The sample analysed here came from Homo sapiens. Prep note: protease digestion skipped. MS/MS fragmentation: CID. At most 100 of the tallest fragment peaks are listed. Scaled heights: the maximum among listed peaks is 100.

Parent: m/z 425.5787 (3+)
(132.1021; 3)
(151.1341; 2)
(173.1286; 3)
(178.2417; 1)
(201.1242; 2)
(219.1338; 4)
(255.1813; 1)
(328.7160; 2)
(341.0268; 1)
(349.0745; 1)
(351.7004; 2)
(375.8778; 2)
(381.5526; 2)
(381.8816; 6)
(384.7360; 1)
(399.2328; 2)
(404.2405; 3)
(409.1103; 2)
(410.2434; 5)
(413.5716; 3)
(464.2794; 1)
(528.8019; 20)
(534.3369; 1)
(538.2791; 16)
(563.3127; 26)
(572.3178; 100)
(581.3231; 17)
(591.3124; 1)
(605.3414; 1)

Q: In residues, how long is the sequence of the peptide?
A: Its length is 11 residues.

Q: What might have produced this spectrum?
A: LPRGLFRSESL
Chance of being right: 99%

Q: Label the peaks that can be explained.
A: b(10)++ at 572.32, b(10)-H2O++ at 563.31, b(9)++ at 528.80, y(10)++ at 581.32, y(2) at 219.13, y(1) at 132.10, y(2)-H2O at 201.12, b(8)++ at 464.28, y(5) at 591.31

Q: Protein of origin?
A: Rho guanine nucleotide exchange factor 2 (ARHGEF2, Q92974), residues 636 to 646.

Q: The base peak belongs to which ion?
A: m/z 572.3178, ion b(10)++, the first 10 residues (LPRGLFRSES), charge 2+.

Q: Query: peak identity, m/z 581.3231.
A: The peak at m/z 581.3231 is the ion y(10)++, which here means the last 10 residues (PRGLFRSESL), charge 2+.